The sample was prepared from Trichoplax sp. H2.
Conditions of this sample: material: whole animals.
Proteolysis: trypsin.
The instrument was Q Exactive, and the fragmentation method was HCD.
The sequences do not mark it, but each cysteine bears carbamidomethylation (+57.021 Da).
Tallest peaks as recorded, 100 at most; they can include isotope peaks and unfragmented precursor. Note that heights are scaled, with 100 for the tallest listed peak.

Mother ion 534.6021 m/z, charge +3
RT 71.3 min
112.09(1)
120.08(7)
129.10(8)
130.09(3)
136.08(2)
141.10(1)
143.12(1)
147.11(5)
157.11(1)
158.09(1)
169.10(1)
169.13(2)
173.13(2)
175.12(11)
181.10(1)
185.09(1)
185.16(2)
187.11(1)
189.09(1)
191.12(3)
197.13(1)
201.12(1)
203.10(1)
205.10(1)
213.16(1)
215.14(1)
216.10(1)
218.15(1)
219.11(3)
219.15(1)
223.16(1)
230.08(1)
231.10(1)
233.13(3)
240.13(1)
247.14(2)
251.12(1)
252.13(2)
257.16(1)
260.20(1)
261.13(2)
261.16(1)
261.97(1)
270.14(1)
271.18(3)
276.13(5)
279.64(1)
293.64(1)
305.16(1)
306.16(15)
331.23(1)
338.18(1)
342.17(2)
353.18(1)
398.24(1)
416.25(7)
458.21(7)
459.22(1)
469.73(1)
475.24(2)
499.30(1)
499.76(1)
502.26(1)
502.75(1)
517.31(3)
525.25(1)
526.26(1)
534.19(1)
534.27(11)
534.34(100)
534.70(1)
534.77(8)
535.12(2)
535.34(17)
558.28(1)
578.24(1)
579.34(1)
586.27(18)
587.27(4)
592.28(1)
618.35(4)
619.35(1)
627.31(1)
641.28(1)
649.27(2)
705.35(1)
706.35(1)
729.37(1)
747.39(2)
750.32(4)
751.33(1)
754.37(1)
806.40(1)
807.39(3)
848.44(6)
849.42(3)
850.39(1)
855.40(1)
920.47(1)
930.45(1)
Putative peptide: RWDQPATETTPTAK, probability 99%
Modifications: none
Formula: C69H108N20O24
Calculated monoisotopic mass: 1600.7845 Da
Precursor mass error: -0.0 ppm
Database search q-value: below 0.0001
Measured neutral mass: 1600.784 Da
Marked peaks:
112.09: R-NH3 immonium
129.10: y1-H2O
130.09: y1-NH3
147.11: y1
201.12: y2-NH3
218.15: y2
252.13: internal PAT-H2O
270.14: internal PAT
293.64: b4^2
342.17: b5^2
398.24: y4-H2O
416.25: y4
458.21: b3
499.76: y10-H2O^2
558.28: a4
586.27: b4
587.27: b4 isotope
618.35: y6
619.35: y6 isotope
729.37: y7-H2O
747.39: y7
754.37: b6
848.44: y8
855.40: b7